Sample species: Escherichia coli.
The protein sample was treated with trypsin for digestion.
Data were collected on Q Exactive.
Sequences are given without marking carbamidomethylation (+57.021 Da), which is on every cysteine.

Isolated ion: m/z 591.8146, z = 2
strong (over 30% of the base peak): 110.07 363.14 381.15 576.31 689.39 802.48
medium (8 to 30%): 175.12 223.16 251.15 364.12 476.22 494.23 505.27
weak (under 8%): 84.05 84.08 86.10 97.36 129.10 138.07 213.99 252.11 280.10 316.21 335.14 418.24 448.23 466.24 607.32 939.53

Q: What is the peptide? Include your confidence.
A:
1) ENHIIASGSVR 0.99

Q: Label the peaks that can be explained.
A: 175.12 is y1, 418.24 is y4, 505.27 is y5, 576.31 is y6, 689.39 is y7, 802.48 is y8, 939.53 is y9, 381.15 is b3, 494.23 is b4, 607.32 is b5, 363.14 is b3-H2O, 364.12 is b3-NH3, 476.22 is b4-H2O, 466.24 is a4, 223.16 is internal-HI-CO, 251.15 is internal-HI, 252.11 is internal-NH, 84.05 is immonium E-H2O, 86.10 is immonium L/I, 110.07 is immonium H